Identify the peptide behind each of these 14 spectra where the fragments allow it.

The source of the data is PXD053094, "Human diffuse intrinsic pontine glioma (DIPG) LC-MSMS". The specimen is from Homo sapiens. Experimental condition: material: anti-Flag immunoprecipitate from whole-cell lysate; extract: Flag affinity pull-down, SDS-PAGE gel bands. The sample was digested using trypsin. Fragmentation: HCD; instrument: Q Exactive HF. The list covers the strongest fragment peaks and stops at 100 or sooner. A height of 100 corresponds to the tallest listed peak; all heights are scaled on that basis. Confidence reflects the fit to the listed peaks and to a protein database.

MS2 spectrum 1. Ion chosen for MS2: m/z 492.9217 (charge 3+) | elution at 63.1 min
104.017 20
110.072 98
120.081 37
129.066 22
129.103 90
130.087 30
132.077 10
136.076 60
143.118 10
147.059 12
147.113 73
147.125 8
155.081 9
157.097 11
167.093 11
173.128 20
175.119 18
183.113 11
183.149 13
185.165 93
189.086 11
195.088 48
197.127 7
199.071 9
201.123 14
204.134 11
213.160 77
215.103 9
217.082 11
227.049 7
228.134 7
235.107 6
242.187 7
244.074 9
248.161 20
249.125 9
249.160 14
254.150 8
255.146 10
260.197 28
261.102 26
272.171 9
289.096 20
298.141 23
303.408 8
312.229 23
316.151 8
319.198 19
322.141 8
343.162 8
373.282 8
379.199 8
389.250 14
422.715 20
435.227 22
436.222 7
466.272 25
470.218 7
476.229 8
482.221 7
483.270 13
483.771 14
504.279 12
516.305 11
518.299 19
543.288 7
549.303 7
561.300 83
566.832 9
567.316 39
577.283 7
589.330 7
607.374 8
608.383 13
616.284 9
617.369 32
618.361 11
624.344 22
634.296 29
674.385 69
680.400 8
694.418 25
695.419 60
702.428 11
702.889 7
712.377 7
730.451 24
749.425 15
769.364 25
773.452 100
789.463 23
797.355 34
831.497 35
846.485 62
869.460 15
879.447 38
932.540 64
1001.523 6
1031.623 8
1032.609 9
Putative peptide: E[Dehydrated]AVGHTGYLTFATK, probability 45%; alternatively EAVGHT[Dehydrated]GYLTFATK, probability 35%
Explained peaks, assuming the first: {"110.072": "imm(H)", "120.081": "imm(F)", "129.103": "y1-H2O", "130.087": "y1-NH3", "136.076": "imm(Y)", "147.113": "y1", "155.081": "a2", "228.134": "int AVG", "248.161": "y2", "254.150": "a3", "319.198": "y3", "322.141": "int TGY", "435.227": "int TGYL", "466.272": "y4", "476.229": "b5", "549.303": "y5-H2O", "567.316": "y5", "577.283": "b6", "616.284": "b7-H2O", "634.296": "b7", "680.400": "y6", "769.364": "a8", "797.355": "b8", "1001.523": "y9"}

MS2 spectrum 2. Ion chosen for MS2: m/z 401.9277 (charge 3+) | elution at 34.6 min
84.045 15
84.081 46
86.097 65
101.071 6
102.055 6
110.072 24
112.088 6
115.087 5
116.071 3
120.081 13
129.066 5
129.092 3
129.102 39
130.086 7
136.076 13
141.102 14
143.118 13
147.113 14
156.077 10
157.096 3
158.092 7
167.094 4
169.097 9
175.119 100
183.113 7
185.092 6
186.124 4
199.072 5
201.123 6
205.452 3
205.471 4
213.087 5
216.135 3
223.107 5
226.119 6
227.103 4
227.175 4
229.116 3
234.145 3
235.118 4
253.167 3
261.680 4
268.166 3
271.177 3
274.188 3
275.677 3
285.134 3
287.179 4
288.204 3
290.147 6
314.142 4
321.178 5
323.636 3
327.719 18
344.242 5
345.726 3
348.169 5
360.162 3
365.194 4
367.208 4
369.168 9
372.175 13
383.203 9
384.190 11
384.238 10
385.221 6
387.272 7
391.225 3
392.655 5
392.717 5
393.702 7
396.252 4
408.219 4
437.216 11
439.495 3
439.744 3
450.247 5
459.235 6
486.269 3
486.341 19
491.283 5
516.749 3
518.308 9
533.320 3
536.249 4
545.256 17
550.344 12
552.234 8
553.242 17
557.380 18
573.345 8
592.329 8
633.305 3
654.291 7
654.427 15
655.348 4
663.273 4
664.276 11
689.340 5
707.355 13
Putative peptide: KK[Carbamidomethyl]VHPAVVIR, probability 30%; alternatively KKVH[Carbamidomethyl]PAVVIR, probability 20%; alternatively [Carbamidomethyl]-KKVHPAVVIR, probability 10%; alternatively K[Carbamidomethyl]KVHPAVVIR, probability 10%
Explained peaks, assuming the first: {"84.081": "imm(K-NH3)", "86.097": "imm(L/I)", "110.072": "imm(H)", "112.088": "imm(R-NH3)", "158.092": "y1-NH3", "175.119": "y1", "268.166": "int PAV", "271.177": "y2-NH3", "275.677": "b4 2+", "288.204": "y2", "327.719": "y6 2+", "387.272": "y3", "396.252": "y7 2+", "486.341": "y4", "533.320": "b4-NH3", "550.344": "b4", "557.380": "y5", "654.427": "y6"}

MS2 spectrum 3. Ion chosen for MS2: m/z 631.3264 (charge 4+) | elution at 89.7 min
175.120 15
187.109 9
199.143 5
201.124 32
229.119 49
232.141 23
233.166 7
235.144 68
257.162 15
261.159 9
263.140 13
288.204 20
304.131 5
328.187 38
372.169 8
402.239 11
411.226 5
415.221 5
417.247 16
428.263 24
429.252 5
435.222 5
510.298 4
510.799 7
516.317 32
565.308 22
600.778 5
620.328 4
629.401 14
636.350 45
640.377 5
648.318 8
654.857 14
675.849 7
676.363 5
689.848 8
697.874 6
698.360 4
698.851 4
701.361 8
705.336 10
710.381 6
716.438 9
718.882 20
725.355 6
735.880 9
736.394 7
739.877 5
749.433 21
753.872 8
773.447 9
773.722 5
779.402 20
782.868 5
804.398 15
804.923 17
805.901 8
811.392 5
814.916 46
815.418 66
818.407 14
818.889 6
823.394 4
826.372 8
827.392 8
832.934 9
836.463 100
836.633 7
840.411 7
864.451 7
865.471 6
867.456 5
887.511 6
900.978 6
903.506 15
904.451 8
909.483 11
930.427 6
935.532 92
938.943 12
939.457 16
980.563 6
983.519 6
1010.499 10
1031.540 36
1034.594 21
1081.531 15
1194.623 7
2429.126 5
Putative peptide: no confident match

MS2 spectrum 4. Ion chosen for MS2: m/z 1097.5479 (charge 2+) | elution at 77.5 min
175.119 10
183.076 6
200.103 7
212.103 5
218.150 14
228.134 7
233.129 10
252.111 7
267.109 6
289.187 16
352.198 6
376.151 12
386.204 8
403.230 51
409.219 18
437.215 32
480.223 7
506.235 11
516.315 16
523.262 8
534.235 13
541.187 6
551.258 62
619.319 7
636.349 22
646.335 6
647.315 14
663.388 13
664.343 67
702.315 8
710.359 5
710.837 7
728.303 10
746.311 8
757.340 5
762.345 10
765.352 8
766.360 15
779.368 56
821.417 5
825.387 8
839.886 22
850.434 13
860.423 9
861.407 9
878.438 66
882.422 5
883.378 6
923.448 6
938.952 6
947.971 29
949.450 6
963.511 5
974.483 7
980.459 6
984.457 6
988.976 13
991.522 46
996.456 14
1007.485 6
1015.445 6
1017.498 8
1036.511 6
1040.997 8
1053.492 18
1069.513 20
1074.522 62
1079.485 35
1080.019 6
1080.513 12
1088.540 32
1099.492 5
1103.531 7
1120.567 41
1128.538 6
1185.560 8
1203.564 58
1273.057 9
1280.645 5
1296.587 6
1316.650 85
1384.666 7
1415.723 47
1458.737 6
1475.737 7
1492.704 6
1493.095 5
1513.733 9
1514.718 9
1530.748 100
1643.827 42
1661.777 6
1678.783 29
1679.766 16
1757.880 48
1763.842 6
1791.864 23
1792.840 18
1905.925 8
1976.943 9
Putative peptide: LGEHNIDVLEGNEQ[Ammonia-loss]FINAAK, probability 45%; alternatively LGEHNIDVLEGN[Ammonia-loss]EQFINAAK, probability 30%
Explained peaks, assuming the first: {"218.150": "y2", "228.134": "int NI", "252.111": "int HN", "267.109": "int EH", "289.187": "y3", "386.204": "y4-NH3", "403.230": "y4", "409.219": "a4", "437.215": "b4", "480.223": "int HNID", "516.315": "y5", "523.262": "a5", "534.235": "b5-NH3", "551.258": "b5", "636.349": "a6", "646.335": "b6-H2O", "647.315": "b6-NH3", "663.388": "y6", "664.343": "b6", "710.837": "b13 2+", "757.340": "b14-H2O 2+", "762.345": "b7-NH3", "766.360": "b14 2+", "779.368": "b7", "839.886": "b15 2+", "860.423": "b8-H2O", "861.407": "b8-NH3", "878.438": "b8", "938.952": "y17-H2O 2+", "947.971": "y17 2+", "974.483": "b9-NH3", "980.459": "b18-NH3 2+", "988.976": "b18 2+", "991.522": "b9", "1017.498": "y9", "1040.997": "y19 2+", "1074.522": "y10", "1088.540": "precursor-H2O 2+", "1103.531": "b10-NH3", "1120.567": "b10", "1185.560": "y11-H2O", "1203.564": "y11", "1316.650": "y12", "1415.723": "y13", "1513.733": "y14-NH3", "1530.748": "y14", "1643.827": "y15", "1678.783": "b15", "1757.880": "y16", "1791.864": "b16", "1905.925": "b17", "1976.943": "b18"}

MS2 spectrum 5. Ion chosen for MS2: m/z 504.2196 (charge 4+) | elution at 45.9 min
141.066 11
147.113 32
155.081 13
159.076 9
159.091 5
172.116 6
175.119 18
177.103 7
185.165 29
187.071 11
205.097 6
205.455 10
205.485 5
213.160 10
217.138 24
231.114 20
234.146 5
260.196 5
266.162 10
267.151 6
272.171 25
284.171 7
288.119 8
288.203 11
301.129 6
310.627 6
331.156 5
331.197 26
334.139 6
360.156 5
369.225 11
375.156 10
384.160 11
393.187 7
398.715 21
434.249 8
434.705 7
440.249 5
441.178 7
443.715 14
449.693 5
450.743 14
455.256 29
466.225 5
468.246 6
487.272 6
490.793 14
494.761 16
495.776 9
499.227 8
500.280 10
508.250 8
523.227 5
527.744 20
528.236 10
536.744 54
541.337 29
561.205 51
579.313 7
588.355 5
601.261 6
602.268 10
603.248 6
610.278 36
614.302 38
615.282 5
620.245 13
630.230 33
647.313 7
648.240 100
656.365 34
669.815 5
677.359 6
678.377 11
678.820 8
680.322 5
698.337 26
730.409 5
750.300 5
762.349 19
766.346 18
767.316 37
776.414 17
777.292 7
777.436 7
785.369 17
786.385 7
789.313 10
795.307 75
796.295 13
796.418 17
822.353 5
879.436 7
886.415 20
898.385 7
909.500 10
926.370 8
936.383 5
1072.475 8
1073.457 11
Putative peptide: unidentified

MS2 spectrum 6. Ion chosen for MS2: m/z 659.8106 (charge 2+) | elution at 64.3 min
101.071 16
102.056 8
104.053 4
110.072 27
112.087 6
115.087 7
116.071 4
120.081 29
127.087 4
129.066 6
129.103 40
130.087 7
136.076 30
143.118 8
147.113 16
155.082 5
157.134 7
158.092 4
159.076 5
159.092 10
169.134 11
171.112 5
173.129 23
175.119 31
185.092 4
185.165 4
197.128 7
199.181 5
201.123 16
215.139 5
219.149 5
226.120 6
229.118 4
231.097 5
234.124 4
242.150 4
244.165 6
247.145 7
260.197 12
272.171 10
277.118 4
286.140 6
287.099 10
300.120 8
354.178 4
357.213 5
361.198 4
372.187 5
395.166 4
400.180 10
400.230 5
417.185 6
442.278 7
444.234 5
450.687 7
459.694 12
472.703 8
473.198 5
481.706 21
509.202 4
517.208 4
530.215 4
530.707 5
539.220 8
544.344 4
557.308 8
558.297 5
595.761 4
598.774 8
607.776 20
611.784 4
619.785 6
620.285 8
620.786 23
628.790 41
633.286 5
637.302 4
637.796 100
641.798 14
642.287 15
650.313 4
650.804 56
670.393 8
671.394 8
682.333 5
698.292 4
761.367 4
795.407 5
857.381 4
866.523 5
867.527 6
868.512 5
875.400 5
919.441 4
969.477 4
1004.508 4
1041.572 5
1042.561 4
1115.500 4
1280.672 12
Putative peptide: KLDELYGTWR with a calcium ion in place of two protons (+37.947 Da) (unlocalised), probability 75%
Explained peaks: {"112.087": "imm(R-NH3)", "136.076": "imm(Y)", "158.092": "y1-NH3", "159.092": "imm(W)", "175.119": "y1", "357.213": "b3", "361.198": "y2", "444.234": "y3-H2O", "472.703": "y7-H2O 2+", "473.198": "y7-NH3 2+", "481.706": "y7 2+", "530.215": "y8-H2O 2+", "530.707": "y8-NH3 2+", "539.220": "y8 2+", "595.761": "y9 2+", "650.804": "precursor-H2O 2+", "682.333": "y5", "795.407": "y6", "857.381": "b7"}

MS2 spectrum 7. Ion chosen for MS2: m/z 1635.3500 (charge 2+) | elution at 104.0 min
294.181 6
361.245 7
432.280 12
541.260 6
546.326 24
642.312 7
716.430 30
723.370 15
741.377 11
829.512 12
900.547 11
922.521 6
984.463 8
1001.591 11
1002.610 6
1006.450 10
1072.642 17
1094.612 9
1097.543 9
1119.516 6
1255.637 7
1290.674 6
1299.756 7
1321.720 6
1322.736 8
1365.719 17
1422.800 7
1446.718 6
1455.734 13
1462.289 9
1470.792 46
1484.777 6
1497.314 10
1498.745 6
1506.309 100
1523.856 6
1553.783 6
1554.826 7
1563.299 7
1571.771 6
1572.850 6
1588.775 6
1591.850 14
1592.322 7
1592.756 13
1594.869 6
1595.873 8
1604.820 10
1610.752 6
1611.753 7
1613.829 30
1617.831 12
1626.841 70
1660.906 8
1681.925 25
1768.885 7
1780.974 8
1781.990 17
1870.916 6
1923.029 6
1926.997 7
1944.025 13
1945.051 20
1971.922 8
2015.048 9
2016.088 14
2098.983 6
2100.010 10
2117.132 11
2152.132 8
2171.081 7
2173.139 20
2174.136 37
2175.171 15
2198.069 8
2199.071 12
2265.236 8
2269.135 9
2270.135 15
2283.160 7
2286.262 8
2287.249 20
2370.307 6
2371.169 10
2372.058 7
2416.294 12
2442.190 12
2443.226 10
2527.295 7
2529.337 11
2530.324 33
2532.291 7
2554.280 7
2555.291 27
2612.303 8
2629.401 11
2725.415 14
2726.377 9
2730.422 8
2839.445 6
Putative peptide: unknown

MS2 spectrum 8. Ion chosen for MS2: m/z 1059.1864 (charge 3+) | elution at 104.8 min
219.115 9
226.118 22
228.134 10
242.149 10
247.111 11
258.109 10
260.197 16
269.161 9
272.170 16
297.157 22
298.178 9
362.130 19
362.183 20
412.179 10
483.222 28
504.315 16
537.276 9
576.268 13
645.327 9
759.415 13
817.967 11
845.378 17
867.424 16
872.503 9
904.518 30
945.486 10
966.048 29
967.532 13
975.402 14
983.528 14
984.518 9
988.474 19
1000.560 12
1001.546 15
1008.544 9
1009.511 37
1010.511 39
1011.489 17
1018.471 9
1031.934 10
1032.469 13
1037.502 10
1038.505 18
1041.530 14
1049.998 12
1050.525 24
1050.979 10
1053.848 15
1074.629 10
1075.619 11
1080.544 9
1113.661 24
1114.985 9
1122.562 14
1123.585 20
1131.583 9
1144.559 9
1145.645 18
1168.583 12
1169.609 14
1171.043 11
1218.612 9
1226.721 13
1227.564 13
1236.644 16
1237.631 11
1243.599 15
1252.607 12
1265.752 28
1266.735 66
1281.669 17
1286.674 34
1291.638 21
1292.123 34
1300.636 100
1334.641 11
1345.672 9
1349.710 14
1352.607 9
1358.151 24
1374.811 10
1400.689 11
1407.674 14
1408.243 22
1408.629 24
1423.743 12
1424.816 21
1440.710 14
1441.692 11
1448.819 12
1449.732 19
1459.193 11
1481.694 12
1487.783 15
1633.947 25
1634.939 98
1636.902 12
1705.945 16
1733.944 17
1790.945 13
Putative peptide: TLM[Oxidation]VDPSQEVQENYNFLLQLQEELLK with a potassium ion in place of a proton (+37.956 Da) (unlocalised), probability 40%
Explained peaks: {"260.197": "y2", "576.268": "b5", "759.415": "y6", "872.503": "y7", "983.528": "y8-NH3", "1000.560": "y8", "1113.661": "y9", "1144.559": "y18 2+", "1226.721": "y10", "1243.599": "y20-NH3 2+", "1291.638": "y21-H2O 2+", "1292.123": "y21-NH3 2+", "1300.636": "y21 2+", "1358.151": "y22 2+", "1407.674": "y23 2+"}

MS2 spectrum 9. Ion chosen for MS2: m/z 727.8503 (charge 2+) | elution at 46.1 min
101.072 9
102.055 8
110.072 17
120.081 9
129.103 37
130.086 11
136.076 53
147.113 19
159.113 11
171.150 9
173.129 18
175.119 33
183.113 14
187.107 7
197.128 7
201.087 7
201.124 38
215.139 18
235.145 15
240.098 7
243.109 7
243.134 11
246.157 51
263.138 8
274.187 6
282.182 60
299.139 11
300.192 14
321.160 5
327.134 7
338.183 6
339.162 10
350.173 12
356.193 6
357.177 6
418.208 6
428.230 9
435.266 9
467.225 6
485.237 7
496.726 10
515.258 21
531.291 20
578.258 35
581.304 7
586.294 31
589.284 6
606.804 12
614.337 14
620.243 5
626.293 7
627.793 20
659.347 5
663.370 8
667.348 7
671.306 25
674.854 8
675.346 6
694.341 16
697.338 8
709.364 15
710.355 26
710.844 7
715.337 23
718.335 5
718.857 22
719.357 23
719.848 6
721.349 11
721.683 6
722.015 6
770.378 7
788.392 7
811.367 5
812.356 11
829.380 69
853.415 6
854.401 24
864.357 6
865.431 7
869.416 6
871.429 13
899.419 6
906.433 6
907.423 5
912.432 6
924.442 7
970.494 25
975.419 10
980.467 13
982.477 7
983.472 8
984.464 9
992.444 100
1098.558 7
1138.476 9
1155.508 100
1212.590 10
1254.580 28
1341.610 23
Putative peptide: ISVYYNEASSH[Carbamidomethyl]K, probability 75%
Explained peaks: {"102.055": "imm(E)", "110.072": "imm(H)", "129.103": "y1-H2O", "130.086": "y1-NH3", "136.076": "imm(Y)", "147.113": "y1", "159.113": "int SV-CO", "173.129": "a2", "183.113": "b2-H2O", "187.107": "int SV", "201.087": "int EA", "201.124": "b2", "235.145": "int VY-CO", "263.138": "int VY", "282.182": "b3-H2O", "299.139": "int YY-CO", "300.192": "b3", "327.134": "int YY", "350.173": "int SVY", "428.230": "y3", "496.726": "y8 2+", "515.258": "y4", "578.258": "y9 2+", "586.294": "y5", "627.793": "y10 2+", "671.306": "y11 2+", "715.337": "y6", "811.367": "y7-H2O", "812.356": "y7-NH3", "829.380": "y7", "975.419": "y8-NH3", "992.444": "y8", "1138.476": "y9-NH3", "1155.508": "y9", "1254.580": "y10", "1341.610": "y11"}

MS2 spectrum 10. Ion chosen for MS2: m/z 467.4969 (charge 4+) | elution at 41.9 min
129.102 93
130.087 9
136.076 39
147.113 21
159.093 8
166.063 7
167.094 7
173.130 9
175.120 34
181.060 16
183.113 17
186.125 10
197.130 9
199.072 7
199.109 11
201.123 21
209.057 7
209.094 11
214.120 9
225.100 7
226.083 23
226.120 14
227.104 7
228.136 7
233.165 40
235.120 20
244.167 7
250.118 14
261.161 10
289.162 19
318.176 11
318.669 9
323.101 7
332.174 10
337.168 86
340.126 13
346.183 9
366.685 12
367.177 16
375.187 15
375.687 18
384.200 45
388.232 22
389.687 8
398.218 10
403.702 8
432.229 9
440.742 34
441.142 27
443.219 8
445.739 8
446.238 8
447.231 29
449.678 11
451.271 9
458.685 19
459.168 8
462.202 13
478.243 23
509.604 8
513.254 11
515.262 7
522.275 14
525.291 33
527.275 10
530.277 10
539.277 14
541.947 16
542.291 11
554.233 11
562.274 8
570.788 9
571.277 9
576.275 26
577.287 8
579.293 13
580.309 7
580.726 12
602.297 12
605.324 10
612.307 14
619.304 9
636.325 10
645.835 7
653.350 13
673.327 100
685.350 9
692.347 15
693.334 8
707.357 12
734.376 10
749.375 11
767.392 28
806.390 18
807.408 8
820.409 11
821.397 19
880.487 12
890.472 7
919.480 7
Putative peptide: DKPHVNVGTIGHVDH[Carbamidomethyl]GK, probability 70%
Explained peaks: {"129.102": "y1-H2O", "130.087": "y1-NH3", "147.113": "y1", "186.125": "y2-H2O", "226.120": "b2-H2O", "227.104": "b2-NH3", "289.162": "b5 2+", "337.168": "b6-H2O 2+", "346.183": "b6 2+", "375.187": "y6 2+", "398.218": "y3", "403.702": "y7 2+", "478.243": "b4", "509.604": "y14 3+", "513.254": "y4", "522.275": "b10-H2O 2+", "530.277": "y10-H2O 2+", "539.277": "y10 2+", "541.947": "y15 3+", "580.309": "y11-NH3 2+", "612.307": "y5", "645.835": "y12 2+", "749.375": "y6", "806.390": "y7", "919.480": "y8"}

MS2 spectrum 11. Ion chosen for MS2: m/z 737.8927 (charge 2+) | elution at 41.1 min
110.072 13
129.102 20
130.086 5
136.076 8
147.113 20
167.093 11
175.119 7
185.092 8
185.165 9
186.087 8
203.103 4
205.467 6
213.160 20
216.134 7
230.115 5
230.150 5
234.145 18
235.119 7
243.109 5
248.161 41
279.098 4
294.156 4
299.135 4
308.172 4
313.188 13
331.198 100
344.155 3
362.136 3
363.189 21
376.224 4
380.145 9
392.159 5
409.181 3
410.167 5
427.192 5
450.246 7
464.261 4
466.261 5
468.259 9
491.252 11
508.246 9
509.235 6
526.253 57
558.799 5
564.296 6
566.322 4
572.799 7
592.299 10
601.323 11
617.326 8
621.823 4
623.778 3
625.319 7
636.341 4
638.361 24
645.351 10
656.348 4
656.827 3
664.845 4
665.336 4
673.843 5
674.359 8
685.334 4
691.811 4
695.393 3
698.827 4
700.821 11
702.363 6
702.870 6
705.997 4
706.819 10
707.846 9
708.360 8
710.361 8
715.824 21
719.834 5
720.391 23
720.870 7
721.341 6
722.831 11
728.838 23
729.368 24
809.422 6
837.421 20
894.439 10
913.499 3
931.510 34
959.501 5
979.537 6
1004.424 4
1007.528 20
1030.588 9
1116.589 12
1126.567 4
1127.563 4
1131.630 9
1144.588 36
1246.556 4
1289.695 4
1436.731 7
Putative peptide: ANGTTVH[Carbamidomethyl]VGIHPSK, probability 75%
Explained peaks: {"110.072": "imm(H)", "129.102": "y1-H2O", "130.086": "y1-NH3", "147.113": "y1", "185.092": "int PS", "186.087": "b2", "203.103": "int TT", "216.134": "y2-H2O", "234.145": "y2", "235.119": "int HP", "243.109": "b3", "294.156": "int VH[Carbamidomethyl]", "308.172": "int GIH", "313.188": "y3-H2O", "331.198": "y3", "344.155": "b4", "427.192": "b5-H2O", "450.246": "y4-H2O", "464.261": "int H[Carbamidomethyl]VGI", "466.261": "y8 2+", "468.259": "y4", "566.322": "y10 2+", "572.799": "b11 2+", "636.341": "y12-H2O 2+", "638.361": "y6", "645.351": "y12 2+", "664.845": "b13 2+", "809.422": "a8", "837.421": "b8", "894.439": "b9", "913.499": "y8-H2O", "931.510": "y8", "979.537": "a10", "1007.528": "b10", "1030.588": "y9", "1116.589": "a11", "1126.567": "b11-H2O", "1127.563": "b11-NH3", "1131.630": "y10", "1144.588": "b11", "1289.695": "y12"}

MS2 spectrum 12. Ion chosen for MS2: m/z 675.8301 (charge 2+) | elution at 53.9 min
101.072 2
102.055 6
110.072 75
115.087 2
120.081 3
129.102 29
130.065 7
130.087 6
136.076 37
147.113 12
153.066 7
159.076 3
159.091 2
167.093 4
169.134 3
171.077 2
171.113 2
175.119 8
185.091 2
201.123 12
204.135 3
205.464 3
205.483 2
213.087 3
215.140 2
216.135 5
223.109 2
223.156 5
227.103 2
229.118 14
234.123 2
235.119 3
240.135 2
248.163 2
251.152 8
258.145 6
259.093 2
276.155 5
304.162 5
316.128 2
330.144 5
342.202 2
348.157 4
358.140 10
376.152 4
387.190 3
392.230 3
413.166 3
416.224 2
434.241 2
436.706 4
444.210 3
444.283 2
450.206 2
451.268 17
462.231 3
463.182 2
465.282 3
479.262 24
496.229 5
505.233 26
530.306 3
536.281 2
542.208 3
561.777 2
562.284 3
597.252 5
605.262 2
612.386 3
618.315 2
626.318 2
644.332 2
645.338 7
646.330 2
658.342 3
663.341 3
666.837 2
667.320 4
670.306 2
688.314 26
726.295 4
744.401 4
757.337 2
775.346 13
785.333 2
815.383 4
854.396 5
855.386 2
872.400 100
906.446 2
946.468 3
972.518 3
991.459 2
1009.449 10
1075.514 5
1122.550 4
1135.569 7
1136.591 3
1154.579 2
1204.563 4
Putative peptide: DLLHPSPE[Carbamidomethyl]EEK, probability 55%; alternatively DLLHPSPEE[Carbamidomethyl]EK, probability 20%
Explained peaks, assuming the first: {"102.055": "imm(E)", "110.072": "imm(H)", "129.102": "y1-H2O", "130.087": "y1-NH3", "147.113": "y1", "185.091": "int PS", "201.123": "a2", "223.156": "int LH-CO", "229.118": "b2", "235.119": "int HP", "251.152": "int LH", "258.145": "y2-H2O", "259.093": "int EE", "276.155": "y2", "342.202": "b3", "387.190": "y3-H2O", "413.166": "int PE[Carbamidomethyl]E", "436.706": "y7 2+", "451.268": "a4", "479.262": "b4", "496.229": "y8-H2O 2+", "505.233": "y8 2+", "542.208": "int PE[Carbamidomethyl]EE", "561.777": "y9 2+", "562.284": "y9 2+ iso1", "597.252": "int PSPE[Carbamidomethyl]E", "618.315": "y10 2+", "645.338": "b6-H2O", "663.341": "b6", "667.320": "precursor-NH3 2+", "670.306": "y5-H2O", "688.314": "y5", "726.295": "int PSPE[Carbamidomethyl]EE", "757.337": "y6-H2O", "775.346": "y6", "854.396": "y7-H2O", "855.386": "y7-NH3", "872.400": "y7", "946.468": "b8", "991.459": "y8-H2O", "1009.449": "y8", "1075.514": "b9", "1122.550": "y9", "1204.563": "b10"}

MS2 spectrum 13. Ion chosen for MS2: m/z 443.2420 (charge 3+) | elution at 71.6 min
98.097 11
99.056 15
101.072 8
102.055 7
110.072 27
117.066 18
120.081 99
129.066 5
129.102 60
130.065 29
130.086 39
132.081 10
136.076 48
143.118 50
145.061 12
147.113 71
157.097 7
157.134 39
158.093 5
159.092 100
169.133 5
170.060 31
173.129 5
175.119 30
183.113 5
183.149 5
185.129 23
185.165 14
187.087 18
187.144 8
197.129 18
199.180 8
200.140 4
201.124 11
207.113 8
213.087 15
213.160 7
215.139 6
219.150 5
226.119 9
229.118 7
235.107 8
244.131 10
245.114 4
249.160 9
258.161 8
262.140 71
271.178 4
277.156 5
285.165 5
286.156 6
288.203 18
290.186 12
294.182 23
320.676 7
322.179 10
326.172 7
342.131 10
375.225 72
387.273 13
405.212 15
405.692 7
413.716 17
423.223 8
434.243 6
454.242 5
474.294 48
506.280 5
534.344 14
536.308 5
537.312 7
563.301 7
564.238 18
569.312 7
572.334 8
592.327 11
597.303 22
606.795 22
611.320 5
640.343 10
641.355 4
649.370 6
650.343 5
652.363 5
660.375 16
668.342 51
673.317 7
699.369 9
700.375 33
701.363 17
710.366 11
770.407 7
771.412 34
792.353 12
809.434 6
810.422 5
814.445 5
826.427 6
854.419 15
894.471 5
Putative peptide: GSFK[Methyl]YAWVLDK, probability 90%
Elemental formula: C65H94N14O16
Error: +5.2 ppm
Stretches of unproven order: G1-S2, F3-K4
Explained peaks: {"117.066": "a2", "120.081": "imm(F)", "129.102": "y1-H2O", "130.086": "y1-NH3", "136.076": "imm(Y)", "145.061": "b2", "147.113": "y1", "159.092": "imm(W)", "185.165": "int VL-CO", "201.124": "int LD-CO", "207.113": "int SF-CO", "213.160": "int VL", "229.118": "int LD", "235.107": "int SF", "244.131": "y2-H2O", "245.114": "y2-NH3", "258.161": "int WV-CO", "262.140": "y2", "286.156": "int WV", "290.186": "int FK[Methyl]", "322.179": "y5-NH3 2+", "375.225": "y3", "434.243": "b4", "474.294": "y4", "563.301": "int K[Methyl]YAW", "569.312": "a5", "592.327": "y9 2+", "597.303": "b5", "640.343": "a6", "660.375": "y5", "668.342": "b6", "826.427": "a7", "854.419": "b7", "894.471": "y7"}

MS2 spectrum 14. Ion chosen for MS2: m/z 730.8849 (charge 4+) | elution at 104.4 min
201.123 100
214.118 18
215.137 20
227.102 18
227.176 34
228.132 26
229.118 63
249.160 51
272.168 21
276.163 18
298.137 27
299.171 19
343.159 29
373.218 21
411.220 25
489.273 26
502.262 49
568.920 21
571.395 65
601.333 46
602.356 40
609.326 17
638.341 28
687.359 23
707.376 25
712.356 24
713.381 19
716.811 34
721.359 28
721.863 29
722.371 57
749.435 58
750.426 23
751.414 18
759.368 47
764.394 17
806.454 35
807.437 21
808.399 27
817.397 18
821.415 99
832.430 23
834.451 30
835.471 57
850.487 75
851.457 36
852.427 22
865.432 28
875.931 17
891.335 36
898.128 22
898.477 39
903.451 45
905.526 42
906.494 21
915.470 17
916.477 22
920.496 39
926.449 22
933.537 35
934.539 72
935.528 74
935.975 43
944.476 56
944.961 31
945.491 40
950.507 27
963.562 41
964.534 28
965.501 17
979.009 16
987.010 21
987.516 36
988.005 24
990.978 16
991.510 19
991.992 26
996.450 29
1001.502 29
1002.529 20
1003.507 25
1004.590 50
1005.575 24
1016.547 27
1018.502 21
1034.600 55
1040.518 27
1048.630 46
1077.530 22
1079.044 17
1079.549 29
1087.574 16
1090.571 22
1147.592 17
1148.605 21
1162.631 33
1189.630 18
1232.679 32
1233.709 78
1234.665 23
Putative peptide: unknown